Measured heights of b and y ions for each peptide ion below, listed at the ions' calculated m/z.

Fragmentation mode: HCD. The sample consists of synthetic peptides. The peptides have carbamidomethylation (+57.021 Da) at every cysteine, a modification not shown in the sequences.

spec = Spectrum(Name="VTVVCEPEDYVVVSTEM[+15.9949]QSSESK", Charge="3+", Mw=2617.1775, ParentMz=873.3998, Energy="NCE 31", masses=np.array([147.113, 201.123, 234.145, 300.192, 363.187, 399.260, 450.219, 537.251, 559.291, 614.772, 812.345, 941.388, 1030.454, 1042.436, 1129.468, 1160.004, 1192.519, 1228.536, 1327.605]), heights=np.array([244, 1000, 595, 410, 66, 348, 88, 361, 23, 488, 420, 208, 304, 894, 719, 47, 150, 501, 494]), ann=["y1", "b2", "y2", "b3", "y3", "b4", "y4", "y5", "b5", "y11++", "y7", "y8", "y18++", "y9", "y10", "y20++", "b10", "y11", "y12"])

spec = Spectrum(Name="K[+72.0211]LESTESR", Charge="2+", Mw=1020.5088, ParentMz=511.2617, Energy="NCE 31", masses=np.array([175.119, 262.151, 314.207, 391.194, 424.206, 443.250, 492.241, 530.282, 579.273, 708.316, 760.372, 821.400]), heights=np.array([222, 355, 317, 54, 41, 154, 128, 9, 424, 1000, 4, 219]), ann=["y1", "y2", "b2", "y3", "b7++", "b3", "y4", "b4", "y5", "y6", "b6", "y7"])

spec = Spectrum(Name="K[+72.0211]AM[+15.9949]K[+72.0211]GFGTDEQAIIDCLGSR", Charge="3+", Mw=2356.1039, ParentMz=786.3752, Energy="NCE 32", masses=np.array([175.119, 210.102, 262.151, 272.160, 310.160, 319.172, 338.670, 412.205, 419.196, 432.257, 440.715, 491.239, 548.753, 613.274, 619.312, 676.333, 688.827, 707.314, 712.822, 823.402, 880.423, 933.482, 969.965, 981.471, 1096.498, 1132.578, 1225.541, 1353.599, 1424.636]), heights=np.array([763, 83, 301, 573, 39, 820, 37, 50, 404, 244, 136, 190, 276, 403, 622, 643, 54, 50, 1000, 812, 253, 27, 40, 339, 252, 167, 269, 35, 78]), ann=["y1", "b3++", "y2", "b2", "b4++", "y3", "b5++", "b6++", "b3", "y4", "b7++", "b8++", "b9++", "b10++", "b4", "b5", "y12++", "y6", "b12++", "b6", "b7", "y8", "y17++", "b8", "b9", "y10", "b10", "b11", "b12"])

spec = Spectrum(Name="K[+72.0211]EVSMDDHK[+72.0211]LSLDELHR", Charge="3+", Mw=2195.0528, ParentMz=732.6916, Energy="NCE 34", masses=np.array([175.119, 312.178, 330.166, 425.262, 429.234, 516.266, 554.305, 591.828, 607.772, 660.357, 664.314, 669.331, 717.870, 775.384, 782.416, 840.904, 869.448, 877.361, 884.420, 933.954, 982.532, 998.476, 1014.420, 1182.648, 1214.536, 1319.707, 1434.734, 1549.760]), heights=np.array([370, 142, 734, 142, 337, 25, 389, 21, 71, 263, 31, 239, 137, 95, 223, 151, 818, 24, 656, 676, 1000, 270, 95, 522, 45, 98, 29, 38]), ann=["y1", "y2", "b2", "y3", "b3", "b4", "y4", "y9++", "b9++", "y10++", "b10++", "y5", "y11++", "y12++", "y6", "y13++", "y7", "b7", "y14++", "y15++", "y8", "y16++", "b8", "y9", "b9", "y10", "y11", "y12"])

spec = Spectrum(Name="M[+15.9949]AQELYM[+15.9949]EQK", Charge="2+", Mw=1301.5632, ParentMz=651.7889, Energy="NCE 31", masses=np.array([147.113, 219.080, 275.171, 347.138, 404.214, 414.202, 476.181, 542.753, 551.249, 578.271, 589.265, 714.313, 752.328, 827.397, 956.439, 1084.498, 1155.535]), heights=np.array([376, 1000, 340, 925, 371, 53, 289, 130, 643, 31, 102, 797, 37, 630, 756, 253, 205]), ann=["y1", "b2", "y2", "b3", "y3", "y6++", "b4", "y8++", "y4", "y9++", "b5", "y5", "b6", "y6", "y7", "y8", "y9"])